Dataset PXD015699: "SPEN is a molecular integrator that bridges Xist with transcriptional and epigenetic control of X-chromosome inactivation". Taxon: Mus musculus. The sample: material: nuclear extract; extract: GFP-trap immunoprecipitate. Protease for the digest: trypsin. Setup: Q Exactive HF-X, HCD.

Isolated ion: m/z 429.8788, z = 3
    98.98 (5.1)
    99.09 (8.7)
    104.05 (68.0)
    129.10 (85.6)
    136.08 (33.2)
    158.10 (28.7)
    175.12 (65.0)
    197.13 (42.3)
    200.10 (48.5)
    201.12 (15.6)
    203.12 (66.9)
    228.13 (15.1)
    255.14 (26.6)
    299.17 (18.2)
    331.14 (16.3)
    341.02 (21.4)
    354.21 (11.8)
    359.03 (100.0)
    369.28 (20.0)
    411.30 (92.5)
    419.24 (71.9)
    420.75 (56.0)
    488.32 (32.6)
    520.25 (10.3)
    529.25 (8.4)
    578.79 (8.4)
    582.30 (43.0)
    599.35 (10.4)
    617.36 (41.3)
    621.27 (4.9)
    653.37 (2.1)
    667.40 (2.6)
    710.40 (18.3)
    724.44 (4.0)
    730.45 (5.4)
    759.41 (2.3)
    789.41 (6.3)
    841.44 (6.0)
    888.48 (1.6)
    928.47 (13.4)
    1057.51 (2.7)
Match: MVESMKYPFR - confident
PTMs: none
Mass error: -0.4 ppm
Backbone bonds with an ion: 8 of 9
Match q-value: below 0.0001
Stretches of unproven order: P8-F9
Assigned peaks:
    98.98 (5.1) = unknown
    99.09 (8.7) = unknown
    104.05 (68.0) = M immonium
    129.10 (85.6) = unknown
    136.08 (33.2) = Y immonium
    158.10 (28.7) = unknown
    175.12 (65.0) = y1
    197.13 (42.3) = unknown
    200.10 (48.5) = unknown
    201.12 (15.6) = unknown
    203.12 (66.9) = a2
    228.13 (15.1) = unknown
    255.14 (26.6) = unknown
    299.17 (18.2) = unknown
    331.14 (16.3) = unknown
    341.02 (21.4) = unknown
    354.21 (11.8) = unknown
    359.03 (100.0) = unknown
    369.28 (20.0) = unknown
    411.30 (92.5) = unknown
    419.24 (71.9) = y3
    420.75 (56.0) = unknown
    488.32 (32.6) = unknown
    520.25 (10.3) = y8-H2O^2+
    529.25 (8.4) = unknown
    578.79 (8.4) = y9^2+
    582.30 (43.0) = y4
    599.35 (10.4) = unknown
    617.36 (41.3) = unknown
    621.27 (4.9) = unknown
    653.37 (2.1) = unknown
    667.40 (2.6) = unknown
    710.40 (18.3) = y5
    724.44 (4.0) = unknown
    730.45 (5.4) = unknown
    759.41 (2.3) = unknown
    789.41 (6.3) = unknown
    841.44 (6.0) = y6
    888.48 (1.6) = unknown
    928.47 (13.4) = y7
    1057.51 (2.7) = y8